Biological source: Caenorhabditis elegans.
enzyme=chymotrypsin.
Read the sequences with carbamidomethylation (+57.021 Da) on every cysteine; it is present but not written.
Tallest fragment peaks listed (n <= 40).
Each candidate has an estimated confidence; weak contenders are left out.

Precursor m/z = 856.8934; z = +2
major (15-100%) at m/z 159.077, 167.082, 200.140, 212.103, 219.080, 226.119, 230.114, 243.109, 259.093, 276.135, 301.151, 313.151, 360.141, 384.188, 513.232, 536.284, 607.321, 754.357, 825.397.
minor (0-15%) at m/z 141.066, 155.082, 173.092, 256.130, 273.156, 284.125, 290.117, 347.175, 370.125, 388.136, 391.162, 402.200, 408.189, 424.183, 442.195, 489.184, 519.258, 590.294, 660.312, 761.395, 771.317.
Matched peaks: 408.189 is y3, 536.284 is y4, 607.321 is y5, 754.357 is y6, 825.397 is y7, 159.077 is b2, 230.114 is b3, 301.151 is b4, 402.200 is b5, 276.135 is y2-H2O, 391.162 is y3-NH3, 519.258 is y4-NH3, 590.294 is y5-NH3, 761.395 is y7-CH4SO, 141.066 is b2-H2O, 212.103 is b3-H2O, 384.188 is b5-H2O, 513.232 is b6-H2O, 771.317 is b8-H2O, 273.156 is a4, 155.082 is internal-AT-H2O, 173.092 is internal-AT, 200.140 is internal-AK, 219.080 is internal-AM[Oxidation], 243.109 is internal-NQ, 259.093 is internal-EE, 290.117 is internal-AM[Oxidation]A, 347.175 is internal-M[Oxidation]AK, 360.141 is internal-TEE, 370.125 is internal-EEE-H2O, 388.136 is internal-EEE, 489.184 is internal-TEEE
Putative IDs:
1. ASAATEEEVAM[Oxidation]AKNQF, confident, 99%
Mods: oxidation on M11 | Chemical formula: C71H113N19O28S | Calculated mass: 1711.7723 Da | Precursor error: -0.0 ppm | Matched intensity: 84% | Bond coverage: 9 of 15 | Protein: Cytochrome b-c1 complex subunit 1, mitochondrial (ucr-1, P98080) | Protein positions: 371-386 | Measured neutral mass: 1711.772 Da | Residues the ladder does not order: A1-S2, E6-V9, N14-F16